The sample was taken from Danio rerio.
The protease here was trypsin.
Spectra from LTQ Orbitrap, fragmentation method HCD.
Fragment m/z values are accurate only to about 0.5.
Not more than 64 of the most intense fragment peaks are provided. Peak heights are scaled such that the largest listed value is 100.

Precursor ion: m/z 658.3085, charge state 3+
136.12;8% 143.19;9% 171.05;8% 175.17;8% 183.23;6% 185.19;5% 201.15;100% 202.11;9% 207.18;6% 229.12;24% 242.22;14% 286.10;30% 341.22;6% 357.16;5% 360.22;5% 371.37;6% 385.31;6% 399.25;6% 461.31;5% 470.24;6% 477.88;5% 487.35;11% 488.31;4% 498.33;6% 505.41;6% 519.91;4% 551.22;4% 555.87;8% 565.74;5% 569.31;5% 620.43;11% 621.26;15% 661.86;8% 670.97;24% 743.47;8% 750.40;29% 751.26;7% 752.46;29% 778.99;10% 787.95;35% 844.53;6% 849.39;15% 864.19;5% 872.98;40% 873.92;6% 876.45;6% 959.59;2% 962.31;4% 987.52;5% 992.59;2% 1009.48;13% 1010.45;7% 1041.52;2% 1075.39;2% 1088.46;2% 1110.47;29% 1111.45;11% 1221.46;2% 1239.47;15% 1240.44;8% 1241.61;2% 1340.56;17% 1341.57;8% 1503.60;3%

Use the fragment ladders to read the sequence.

The precursor's neutral mass is 1971.904 Da, given m/z 658.3085 and charge 3+.

y ladder (C-terminus first), start = water + proton (19.018):
y1 175.17: +156.15 = R
y2 360.22: +185.05 = K(+57.02)
y3 461.31: +101.09 = T
y4 621.26: +159.95 = C(+57.02)
y5 750.40: +129.14 = E
y6 849.39: +98.99 = V
y7 1009.48: +160.09 = C(+57.02)
y8 1110.47: +100.99 = T
y9 1239.47: +129.00 = E
y10 1340.56: +101.09 = T
y11 1503.60: +163.04 = Y
MH+ - last y ion: 469.31 = an open gap

We read the b series from the N-terminus, starting from a proton (1.007):
b2 229.12: +228.11 = a gap that could be D + L/I, or E + V, or M + P, or N + N
b3 286.10: +56.98 = G
b4 399.25: +113.15 = L/I
b5 470.24: +70.99 = A

The steps fix [gap 228.11]GLAYTETC[Carbamidomethyl]VEC[Carbamidomethyl]TK[Carbamidomethyl]R, where a mass stands for residues that they leave open. I and L are not distinguished.

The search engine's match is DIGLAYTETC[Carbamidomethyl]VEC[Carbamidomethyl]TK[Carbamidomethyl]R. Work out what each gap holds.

228.11 = DI (calculated 228.111)
Its calculated mass is 1971.903 Da, and the precursor gives 1971.904.

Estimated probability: 90%
Matched peaks: Imm-Y (136.12); y1 (175.17); a2 (201.15); b2 (229.12); b3 (286.10); y2 (360.22); b4 (399.25); y3 (461.31); b5 (470.24); y7(2+) (505.41); y8(2+) (555.87); y9(2+) (620.43); y4 (621.26); y10-H2O(2+) (661.86); y10(2+) (670.97); y11-H2O(2+) (743.47); y5 (750.40); y5 13C (751.26); y11(2+) (752.46); y12-H2O(2+) (778.99); y12(2+) (787.95); y13(2+) (844.53); y6 (849.39); y14(2+) (872.98); y7 (1009.48); y7 13C (1010.45); y8 (1110.47); y8 13C (1111.45); y9-H2O (1221.46); y9 (1239.47); y9 13C (1240.44); y10 (1340.56); y10 13C (1341.57); y11 (1503.60)